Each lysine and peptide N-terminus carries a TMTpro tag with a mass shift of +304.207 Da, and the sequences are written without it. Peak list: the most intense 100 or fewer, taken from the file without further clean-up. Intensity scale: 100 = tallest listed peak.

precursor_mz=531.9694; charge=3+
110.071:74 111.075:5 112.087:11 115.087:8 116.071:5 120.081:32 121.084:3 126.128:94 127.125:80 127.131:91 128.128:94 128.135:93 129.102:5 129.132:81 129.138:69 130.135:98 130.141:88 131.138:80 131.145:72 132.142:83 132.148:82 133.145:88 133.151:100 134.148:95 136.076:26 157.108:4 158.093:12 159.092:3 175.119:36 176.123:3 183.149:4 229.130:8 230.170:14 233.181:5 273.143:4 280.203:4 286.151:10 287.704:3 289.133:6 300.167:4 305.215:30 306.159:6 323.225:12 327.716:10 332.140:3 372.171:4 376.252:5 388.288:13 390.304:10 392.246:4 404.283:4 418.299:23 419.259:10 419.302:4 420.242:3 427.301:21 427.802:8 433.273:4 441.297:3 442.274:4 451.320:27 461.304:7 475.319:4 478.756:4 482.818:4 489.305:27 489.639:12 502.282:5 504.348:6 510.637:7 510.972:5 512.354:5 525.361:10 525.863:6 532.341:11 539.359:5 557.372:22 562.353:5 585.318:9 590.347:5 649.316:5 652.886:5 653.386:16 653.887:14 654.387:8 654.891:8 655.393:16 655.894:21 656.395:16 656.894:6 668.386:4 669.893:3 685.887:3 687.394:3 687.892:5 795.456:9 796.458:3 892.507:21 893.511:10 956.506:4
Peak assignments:
- 175.12: y(1)
- 306.16: y(2)
- 418.30: b(1)
- 287.70: b(2)++
- 441.30: b(5)++
- 157.11: y(1)-H2O
- 158.09: y(1)-NH3
- 289.13: y(2)-NH3
- 502.28: y(4)-CH4SO
- 649.32: y(5)-CH4SO
- 956.51: y(8)-CH4SO
- 557.37: b(2)-NH3
- 327.72: b(3)-NH3++
- 562.35: b(7)-H2O++
- 390.30: a(1)
- 510.64: p-CH4SO+++
- 112.09: R-NH3 immonium
- 305.22: tag ion
- 126.13: tag reporter
- 127.13: tag reporter
- 127.13: tag reporter
- 128.13: tag reporter
- 128.14: tag reporter
- 129.13: tag reporter
- 129.14: tag reporter
- 130.14: tag reporter
- 130.14: tag reporter
- 131.14: tag reporter
- 131.15: tag reporter
- 132.14: tag reporter
- 132.15: tag reporter
- 133.15: tag reporter
- 133.15: tag reporter
- 134.15: tag reporter
- 176.12: y(1) isotope
- 419.30: b(1) isotope
- 510.97: p-CH4SO+++ isotope
Putative peptide: LRPPIM(ox)IM(ox)MR
P(correct): 98%
Modified residues: oxidation on M6 and oxidation on M8 | Calculated mass: 1592.8889 Da | Bond coverage: 5 of 9 | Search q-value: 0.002

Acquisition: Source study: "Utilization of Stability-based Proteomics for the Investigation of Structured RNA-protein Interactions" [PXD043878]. The sample is from Homo sapiens. Conditions of this sample: strain: LNCaP; material: nuclear lysate. Proteolysis: trypsin. Acquisition: HCD on Orbitrap Exploris 480.